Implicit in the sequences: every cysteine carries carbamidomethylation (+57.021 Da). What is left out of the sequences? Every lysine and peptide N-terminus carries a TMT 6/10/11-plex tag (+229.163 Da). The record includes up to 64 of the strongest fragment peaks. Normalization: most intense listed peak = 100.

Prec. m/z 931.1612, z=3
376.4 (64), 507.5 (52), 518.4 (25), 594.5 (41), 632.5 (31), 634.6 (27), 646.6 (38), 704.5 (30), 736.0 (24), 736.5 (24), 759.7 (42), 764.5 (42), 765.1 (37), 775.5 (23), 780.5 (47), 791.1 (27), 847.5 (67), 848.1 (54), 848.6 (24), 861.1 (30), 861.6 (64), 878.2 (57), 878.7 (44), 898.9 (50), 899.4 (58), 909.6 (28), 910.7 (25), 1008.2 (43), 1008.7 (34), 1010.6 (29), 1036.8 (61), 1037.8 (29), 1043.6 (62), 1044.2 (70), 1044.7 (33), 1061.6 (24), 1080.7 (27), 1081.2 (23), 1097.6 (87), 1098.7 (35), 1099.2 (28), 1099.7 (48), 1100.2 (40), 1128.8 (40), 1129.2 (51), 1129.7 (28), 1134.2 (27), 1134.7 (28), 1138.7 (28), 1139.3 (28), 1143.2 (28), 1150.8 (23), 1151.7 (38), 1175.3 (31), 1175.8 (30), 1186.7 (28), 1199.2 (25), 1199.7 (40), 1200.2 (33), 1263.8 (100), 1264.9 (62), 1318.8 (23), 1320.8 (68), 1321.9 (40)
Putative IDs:
#1 VAFVLYNNLGPYLSTEN[Deamidated]ASMK selected as M+1	0.80
Interpreted peaks:
376.4 64 y1
507.5 52 y2
518.4 25 ?
594.5 41 y3
632.5 31 ?
634.6 27 ?
646.6 38 b4
704.5 30 ?
736.0 24 y11 2+
736.5 24 ?
759.7 42 b5
764.5 42 y12 2+
765.1 37 ?
775.5 23 ?
780.5 47 y5
791.1 27 b12 2+
847.5 67 b13 2+
848.1 54 ?
848.6 24 ?
861.1 30 ?
861.6 64 ?
878.2 57 y14 2+
878.7 44 ?
898.9 50 ?
899.4 58 ?
909.6 28 y6
910.7 25 ?
1008.2 43 ?
1008.7 34 ?
1010.6 29 y7
1036.8 61 b7
1037.8 29 b7 isotope
1043.6 62 ?
1044.2 70 ?
1044.7 33 ?
1061.6 24 ?
1080.7 27 y8-NH3
1081.2 23 ?
1097.6 87 y8
1098.7 35 y8 isotope
1099.2 28 b18 2+
1099.7 48 ?
1100.2 40 ?
1128.8 40 ?
1129.2 51 ?
1129.7 28 ?
1134.2 27 ?
1134.7 28 ?
1138.7 28 ?
1139.3 28 ?
1143.2 28 ?
1150.8 23 b8
1151.7 38 ?
1175.3 31 ?
1175.8 30 ?
1186.7 28 ?
1199.2 25 b20-H2O 2+
1199.7 40 ?
1200.2 33 ?
1263.8 100 b9
1264.9 62 b9 isotope
1318.8 23 ?
1320.8 68 b10
1321.9 40 b10 isotope

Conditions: Species of origin: Mus musculus. Experimental condition: material: cerebral cortex; time: adult; extract: N-glycopeptides (HILIC and multi-lectin enrichment, PNGase F deglycosylated); fraction: 14. Protease used: trypsin. Spectra were recorded on Orbitrap Fusion Lumos using CID fragmentation. Low-resolution MS/MS; allow 0.5 m/z on fragment masses.